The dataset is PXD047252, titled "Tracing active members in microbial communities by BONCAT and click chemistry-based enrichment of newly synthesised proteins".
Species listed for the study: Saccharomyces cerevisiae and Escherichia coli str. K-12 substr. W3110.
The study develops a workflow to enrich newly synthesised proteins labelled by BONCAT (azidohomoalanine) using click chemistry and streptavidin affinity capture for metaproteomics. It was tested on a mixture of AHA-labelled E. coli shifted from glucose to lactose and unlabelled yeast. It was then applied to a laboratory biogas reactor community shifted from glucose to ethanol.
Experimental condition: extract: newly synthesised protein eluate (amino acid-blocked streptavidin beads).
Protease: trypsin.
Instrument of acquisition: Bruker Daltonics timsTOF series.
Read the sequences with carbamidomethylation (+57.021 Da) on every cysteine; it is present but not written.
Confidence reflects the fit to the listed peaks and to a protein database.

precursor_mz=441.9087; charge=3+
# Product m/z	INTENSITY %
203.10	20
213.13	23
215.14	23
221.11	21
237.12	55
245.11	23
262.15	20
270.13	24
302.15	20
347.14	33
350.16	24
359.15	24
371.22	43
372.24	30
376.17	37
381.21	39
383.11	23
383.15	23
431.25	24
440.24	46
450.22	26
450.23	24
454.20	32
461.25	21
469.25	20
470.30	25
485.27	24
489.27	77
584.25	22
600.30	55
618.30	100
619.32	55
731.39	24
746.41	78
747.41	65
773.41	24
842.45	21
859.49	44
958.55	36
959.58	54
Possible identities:
  TTYVIKELNDK (prob. 0.99)
Modified residues: none; Chemical formula: C59H98N14O20; Precursor error: -3.0 ppm; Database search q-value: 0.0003; Protein's organism: Escherichia coli; Neutral mass: 1322.704 Da
Annotated peaks:
| m/z | ion |
|---|---|
| 489.27 | y4 |
| 618.30 | y5 |
| 746.41 | y6 |
| 859.49 | y7 |
| 958.55 | y8 |
| 203.10 | b2 |
| 359.15 | y3-NH3 |
| 600.30 | y5-H2O |
| 842.45 | y7-NH3 |
| 485.27 | internal-KELN |